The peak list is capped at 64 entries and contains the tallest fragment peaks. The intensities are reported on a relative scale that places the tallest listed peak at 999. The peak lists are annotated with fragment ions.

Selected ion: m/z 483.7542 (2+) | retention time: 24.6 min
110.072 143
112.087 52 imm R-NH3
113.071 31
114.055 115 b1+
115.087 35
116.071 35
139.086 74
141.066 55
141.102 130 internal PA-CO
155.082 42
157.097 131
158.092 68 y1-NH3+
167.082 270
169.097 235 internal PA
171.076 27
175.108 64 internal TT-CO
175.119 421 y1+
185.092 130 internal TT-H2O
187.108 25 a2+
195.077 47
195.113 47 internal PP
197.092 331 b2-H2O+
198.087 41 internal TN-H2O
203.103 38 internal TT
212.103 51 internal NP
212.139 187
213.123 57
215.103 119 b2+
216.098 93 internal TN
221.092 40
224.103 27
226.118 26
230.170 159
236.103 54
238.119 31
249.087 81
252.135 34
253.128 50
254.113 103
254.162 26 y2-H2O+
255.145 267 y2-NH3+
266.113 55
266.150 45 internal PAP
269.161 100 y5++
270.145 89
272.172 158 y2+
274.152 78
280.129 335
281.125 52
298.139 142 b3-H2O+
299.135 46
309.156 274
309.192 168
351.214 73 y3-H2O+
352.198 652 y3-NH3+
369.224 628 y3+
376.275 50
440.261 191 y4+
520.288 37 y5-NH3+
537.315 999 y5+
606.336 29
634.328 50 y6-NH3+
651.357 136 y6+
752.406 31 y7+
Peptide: (ac)-ATTNPAPPR
Posterior probability: 0.99
Alternative assignments: -
Monoisotopic mass: 965.4930 Da; Error: +0.8 ppm; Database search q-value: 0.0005; Neutral mass: 965.494 Da; Residues whose order the peaks leave open: none

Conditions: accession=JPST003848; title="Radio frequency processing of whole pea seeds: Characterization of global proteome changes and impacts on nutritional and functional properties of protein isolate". The sample was taken from Lathyrus oleraceus subsp. oleraceus. Conditions of this sample: material: seed protein isolate. The protein sample was treated with trypsin for digestion. Run on Q Exactive, fragmented with HCD.